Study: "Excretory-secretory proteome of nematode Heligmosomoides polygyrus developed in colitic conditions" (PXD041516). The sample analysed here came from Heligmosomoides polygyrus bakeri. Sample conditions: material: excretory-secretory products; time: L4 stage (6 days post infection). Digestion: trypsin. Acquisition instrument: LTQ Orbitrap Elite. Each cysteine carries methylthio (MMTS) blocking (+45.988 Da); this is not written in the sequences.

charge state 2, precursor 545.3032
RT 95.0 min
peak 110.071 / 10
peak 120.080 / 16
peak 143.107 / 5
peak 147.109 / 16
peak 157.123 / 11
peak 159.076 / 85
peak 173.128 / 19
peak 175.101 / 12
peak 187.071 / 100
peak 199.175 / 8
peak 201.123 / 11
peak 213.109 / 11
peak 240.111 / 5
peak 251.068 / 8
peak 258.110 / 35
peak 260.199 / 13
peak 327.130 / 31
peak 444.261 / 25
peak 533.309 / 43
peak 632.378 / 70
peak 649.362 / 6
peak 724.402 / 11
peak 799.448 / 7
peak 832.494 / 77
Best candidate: DAASIVAW[Oxidation]LK, 75%
Annotated peaks:
  159.076 a2
  173.128 int(SI-CO)
  187.071 b2
  201.123 int(SI)
  258.110 b3
  260.199 y2
  327.130 b4-H2O
  444.261 y3-H2O
  533.309 y4
  632.378 y5
  832.494 y7